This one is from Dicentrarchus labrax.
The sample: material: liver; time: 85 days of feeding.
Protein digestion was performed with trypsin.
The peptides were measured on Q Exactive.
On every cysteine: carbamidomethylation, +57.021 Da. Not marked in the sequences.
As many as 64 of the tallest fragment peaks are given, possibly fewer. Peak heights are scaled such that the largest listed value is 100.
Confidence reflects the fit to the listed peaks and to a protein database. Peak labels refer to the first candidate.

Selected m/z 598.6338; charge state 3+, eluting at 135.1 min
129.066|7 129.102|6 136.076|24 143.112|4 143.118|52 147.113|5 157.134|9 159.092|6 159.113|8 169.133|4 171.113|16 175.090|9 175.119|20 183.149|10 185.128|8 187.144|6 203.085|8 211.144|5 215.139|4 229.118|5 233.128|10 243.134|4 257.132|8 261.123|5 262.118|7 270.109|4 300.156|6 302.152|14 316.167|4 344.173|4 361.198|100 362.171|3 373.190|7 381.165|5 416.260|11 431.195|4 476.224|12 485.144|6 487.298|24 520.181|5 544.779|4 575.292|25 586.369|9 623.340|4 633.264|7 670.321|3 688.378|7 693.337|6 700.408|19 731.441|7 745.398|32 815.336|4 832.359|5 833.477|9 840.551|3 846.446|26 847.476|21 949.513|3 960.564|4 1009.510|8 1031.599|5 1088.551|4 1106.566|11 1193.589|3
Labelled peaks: 175.12 y1, 361.20 y2, 476.22 y3, 575.29 y4, 688.38 y5, 745.40 y6, 846.45 y7, 1009.51 y8, 1106.57 y9, 1193.59 y10, 171.11 b2, 302.15 b3, 373.19 b4, 344.17 y2-NH3, 1088.55 y9-H2O, 544.78 y9-H2O++, 670.32 b7-H2O, 143.12 a2, 157.13 AL-CO internal, 175.09 MA-CO internal, 185.13 AL internal, 203.09 MA internal, 229.12 LD internal, 233.13 PY-CO internal, 261.12 PY internal, 300.16 ALD internal, 316.17 IMA internal, 362.17 PYT internal, 431.20 MALD internal, 136.08 imm. Y, 159.09 imm. W
Likeliest peptide: GIMALDSPYTGIVDWR (prob. 99%)
Modified residues: none
Chemical formula: C81H124N20O24S
Theoretical neutral mass: 1792.8818 Da
Bonds covered: 13 of 15
Taxon: Dicentrarchus labrax
Measured neutral mass: 1792.880 Da
Residues whose order the peaks leave open: G1-I2, L5-D6